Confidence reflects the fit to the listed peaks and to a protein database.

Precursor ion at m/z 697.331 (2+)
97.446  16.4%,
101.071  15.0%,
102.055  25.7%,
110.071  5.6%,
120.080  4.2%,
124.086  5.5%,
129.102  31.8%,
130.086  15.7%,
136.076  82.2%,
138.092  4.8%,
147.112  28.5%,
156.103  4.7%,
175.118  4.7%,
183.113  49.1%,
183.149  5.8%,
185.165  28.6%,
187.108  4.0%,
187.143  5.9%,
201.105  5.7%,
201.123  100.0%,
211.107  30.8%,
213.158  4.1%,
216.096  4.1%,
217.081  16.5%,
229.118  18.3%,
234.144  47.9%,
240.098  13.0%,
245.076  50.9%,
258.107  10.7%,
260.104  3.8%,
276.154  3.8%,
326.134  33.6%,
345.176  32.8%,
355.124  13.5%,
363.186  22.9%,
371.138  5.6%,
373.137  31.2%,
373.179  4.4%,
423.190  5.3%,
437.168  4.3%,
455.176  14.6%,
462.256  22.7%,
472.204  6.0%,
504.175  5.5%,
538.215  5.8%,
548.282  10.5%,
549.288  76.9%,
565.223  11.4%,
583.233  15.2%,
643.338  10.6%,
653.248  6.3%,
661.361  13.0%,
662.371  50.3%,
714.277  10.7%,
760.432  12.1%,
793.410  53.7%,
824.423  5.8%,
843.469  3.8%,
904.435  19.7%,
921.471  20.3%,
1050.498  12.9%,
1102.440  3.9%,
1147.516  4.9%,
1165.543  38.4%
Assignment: EVDEQMLSVQ[+0.9840]SK
Probability correct: 0.99
Molecular formula: C57H96N14O24S | Bond coverage: 9 of 11 | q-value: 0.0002 | Order not shown by the fragments: E1-V2, D3-E4
Peak annotations:
147.112,y1
234.144,y2
363.186,y3
462.256,y4
549.288,y5
662.371,y6
793.410,y7
921.471,y8
1165.543,y10
229.118,b2
129.102,y1-H2O
130.086,y1-NH3
345.176,y3-H2O
904.435,y8-NH3
1147.516,y10-H2O
211.107,b2-H2O
326.134,b3-H2O
455.176,b4-H2O
583.233,b5-H2O
714.277,b6-H2O
102.055,a1
201.123,a2
187.108,SV internal
217.081,Q[+0.9840]S internal
240.098,EQ-H2O internal
245.076,DE internal
258.107,EQ internal
260.104,QM internal
355.124,DEQ-H2O internal
373.137,DEQ internal
472.204,VDEQ internal
504.175,DEQM internal
101.071,immonium Q

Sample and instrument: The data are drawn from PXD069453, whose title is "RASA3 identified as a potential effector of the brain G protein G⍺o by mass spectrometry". The biological material was derived from Mus musculus. Experimental condition: material: whole brain lysate immunoprecipitate; treatment: control IgG IP; extract: gel plug in-gel tryptic digest. The peptides result from digestion with trypsin. Fragment spectra were generated by HCD and measured on Q Exactive Plus.